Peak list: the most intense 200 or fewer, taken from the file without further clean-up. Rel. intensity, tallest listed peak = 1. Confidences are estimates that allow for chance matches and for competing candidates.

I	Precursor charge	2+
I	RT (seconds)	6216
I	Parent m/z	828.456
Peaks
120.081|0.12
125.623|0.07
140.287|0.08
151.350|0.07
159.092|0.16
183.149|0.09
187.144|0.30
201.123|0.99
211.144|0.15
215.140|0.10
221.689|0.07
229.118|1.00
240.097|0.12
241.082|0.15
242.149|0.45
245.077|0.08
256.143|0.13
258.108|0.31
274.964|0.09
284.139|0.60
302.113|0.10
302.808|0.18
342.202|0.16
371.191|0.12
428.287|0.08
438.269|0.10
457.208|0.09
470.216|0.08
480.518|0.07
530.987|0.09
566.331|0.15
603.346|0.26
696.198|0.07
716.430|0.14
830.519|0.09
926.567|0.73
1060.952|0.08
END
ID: DLLQEMPLLNQTIK - 85%
Elemental formula: C73H126N18O23S; Explained intensity: 67%; Cleavages seen: 5 of 13; Source protein: Lanosterol 14-alpha demethylase CYP51 (ERG11, P10614); Location: 358-371; Organism: Saccharomyces cerevisiae; Stretches of unproven order: D1-L2, Q4-M6, P7-L8, N10-K14
Peak annotations: 603.346 (y5), 716.430 (y6), 926.567 (y8), 229.118 (b2), 342.202 (b3), 201.123 (a2), 183.149 (internal-PL-CO), 187.144 (internal-TI-CO), 211.144 (internal-PL), 215.140 (internal-TI), 240.097 (internal-QE-H2O), 242.149 (internal-LQ), 258.108 (internal-QE), 371.191 (internal-LQE), 438.269 (internal-PLLN), 566.331 (internal-PLLNQ)

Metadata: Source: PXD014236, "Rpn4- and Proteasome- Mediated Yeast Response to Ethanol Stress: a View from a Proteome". The material is from Saccharomyces cerevisiae. Baker's yeast strains (wild type, RPN4 deletion, and reduced-proteasome PRE1 promoter mutant) were exposed briefly to ethanol. The proteomes were compared to see how the ubiquitin-proteasome system and Rpn4 shape the ethanol stress response. Conditions of this sample: medium: YPD. Proteolysis was carried out with trypsin. The instrument in this experiment was Q Exactive HF.